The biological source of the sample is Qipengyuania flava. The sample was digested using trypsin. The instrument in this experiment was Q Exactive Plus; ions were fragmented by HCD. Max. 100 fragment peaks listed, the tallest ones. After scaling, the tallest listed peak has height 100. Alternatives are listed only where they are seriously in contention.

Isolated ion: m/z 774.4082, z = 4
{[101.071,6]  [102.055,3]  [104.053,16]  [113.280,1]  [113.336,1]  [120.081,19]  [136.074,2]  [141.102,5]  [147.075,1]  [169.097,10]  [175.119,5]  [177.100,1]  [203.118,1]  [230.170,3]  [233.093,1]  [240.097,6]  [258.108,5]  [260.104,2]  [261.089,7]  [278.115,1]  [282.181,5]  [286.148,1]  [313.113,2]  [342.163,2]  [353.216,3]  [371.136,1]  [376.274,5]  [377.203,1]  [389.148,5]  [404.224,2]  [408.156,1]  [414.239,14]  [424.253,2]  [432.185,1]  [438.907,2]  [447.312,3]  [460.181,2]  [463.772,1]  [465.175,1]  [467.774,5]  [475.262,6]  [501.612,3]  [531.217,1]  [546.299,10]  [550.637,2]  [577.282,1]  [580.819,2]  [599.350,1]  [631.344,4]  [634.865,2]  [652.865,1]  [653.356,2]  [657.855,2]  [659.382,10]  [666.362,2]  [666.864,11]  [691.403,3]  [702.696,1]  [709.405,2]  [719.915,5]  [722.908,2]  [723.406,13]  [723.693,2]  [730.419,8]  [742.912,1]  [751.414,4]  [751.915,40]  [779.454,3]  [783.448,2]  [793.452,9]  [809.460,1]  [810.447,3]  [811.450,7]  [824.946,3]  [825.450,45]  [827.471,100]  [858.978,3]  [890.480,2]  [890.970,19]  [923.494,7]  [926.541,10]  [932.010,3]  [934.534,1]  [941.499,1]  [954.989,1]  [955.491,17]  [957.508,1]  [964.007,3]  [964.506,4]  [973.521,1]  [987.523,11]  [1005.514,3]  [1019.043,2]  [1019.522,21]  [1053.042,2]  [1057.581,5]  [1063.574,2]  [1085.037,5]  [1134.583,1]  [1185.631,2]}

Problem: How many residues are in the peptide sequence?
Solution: A total of 24 residues.

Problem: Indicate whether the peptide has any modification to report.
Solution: Yes - a TMT 6/10/11-plex tag on the N-terminus, oxidation on M1 and a TMT 6/10/11-plex tag on K4.

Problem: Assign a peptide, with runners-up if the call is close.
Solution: [+229.1629]-M[+15.9949]AEK[+229.1629]PETALGFMEQMVPALAATQR, high, 99%

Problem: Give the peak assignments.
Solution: 175.119: y1, 404.224: y3, 475.262: y4, 546.299: y5, 659.382: y6, 730.419: y7, 827.471: y8, 414.239: y8++, 926.541: y9, 463.772: y9++, 1057.581: y10, 1185.631: y11, 377.203: b1, 577.282: b3, 934.534: b4, 467.774: b4++, 580.819: b6++, 631.344: b7++, 666.864: b8++, 723.406: b9++, 751.915: b10++, 825.450: b11++, 890.970: b12++, 955.491: b13++, 1019.522: b14++, 1085.037: b15++, 1134.583: b16++, 286.148: y2-NH3, 809.460: y8-H2O, 810.447: y8-NH3, 742.912: b10-H2O++, 141.102: int(PA-CO), 169.097: int(PA), 233.093: int(ME-CO), 240.097: int(EQ-H2O), 258.108: int(EQ), 260.104: int(QM), 261.089: int(ME), 282.181: int(PAL), 353.216: int(PALA), 371.136: int(MEQ-H2O), 389.148: int(MEQ), 408.156: int(FME), 424.253: int(PALAA), 101.071: Imm-Q, 102.055: Imm-E, 104.053: Imm-M, 120.081: Imm-F, 230.170: whole tag

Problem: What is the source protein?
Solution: Dipeptidyl carboxypeptidase II (dcp, A0A3T1CK45), residues 329 to 352; number of other genes with the same peptide: 1.

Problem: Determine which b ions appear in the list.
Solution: b1, b3, b4, b6, b7, b8, b9, b10, b11, b12, b13, b14, b15 and b16.

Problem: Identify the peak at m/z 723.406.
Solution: Identity of m/z 723.406: b9++ - the first 9 residues (MAEKPETAL), charge 2+.

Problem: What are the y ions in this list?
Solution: y1, y3, y4, y5, y6, y7, y8, y9, y10 and y11.